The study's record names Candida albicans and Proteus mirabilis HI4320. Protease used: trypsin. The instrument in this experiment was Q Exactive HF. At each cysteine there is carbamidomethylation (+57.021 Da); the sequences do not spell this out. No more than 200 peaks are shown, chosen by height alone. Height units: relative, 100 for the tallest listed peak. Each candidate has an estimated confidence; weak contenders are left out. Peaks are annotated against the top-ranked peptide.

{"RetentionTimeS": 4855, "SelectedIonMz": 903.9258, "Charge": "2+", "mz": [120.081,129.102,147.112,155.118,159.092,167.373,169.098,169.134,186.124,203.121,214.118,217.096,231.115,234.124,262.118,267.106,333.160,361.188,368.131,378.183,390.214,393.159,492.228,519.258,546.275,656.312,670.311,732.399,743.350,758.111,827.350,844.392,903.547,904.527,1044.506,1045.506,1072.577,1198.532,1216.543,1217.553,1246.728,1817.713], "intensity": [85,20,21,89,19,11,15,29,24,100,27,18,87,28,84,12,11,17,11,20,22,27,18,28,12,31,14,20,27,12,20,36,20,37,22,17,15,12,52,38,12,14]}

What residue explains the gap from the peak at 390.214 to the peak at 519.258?
They sit 129.044 apart, and that matches glutamate (E) (residue mass 129.043).

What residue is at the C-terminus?
Lysine, symbol K.

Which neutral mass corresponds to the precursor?
1805.837 Da; that is (m/z − 1.00728) times 2.

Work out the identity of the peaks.
147.112 -> y1; 390.214 -> y3; 519.258 -> y4; 656.312 -> y5; 743.350 -> y6; 844.392 -> y7; 1044.506 -> y9; 1216.543 -> y11; 231.115 -> b2; 378.183 -> b3; 492.228 -> b4; 129.102 -> y1-H2O; 1198.532 -> y11-H2O; 203.121 -> a2; 186.124 -> internal NV-CO; 214.118 -> internal NV; 234.124 -> internal FN-CO; 262.118 -> internal FN; 267.106 -> internal HE; 361.188 -> internal FNV; 393.159 -> internal MFN; 120.081 -> F immonium; 159.092 -> W immonium; 1045.506 -> y9 M+1; 1217.553 -> y11 M+1

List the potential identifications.
VMFNVGDTVTSHEGWK, probability 0.99

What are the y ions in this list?
y1, y3, y4, y5, y6, y7, y9 and y11.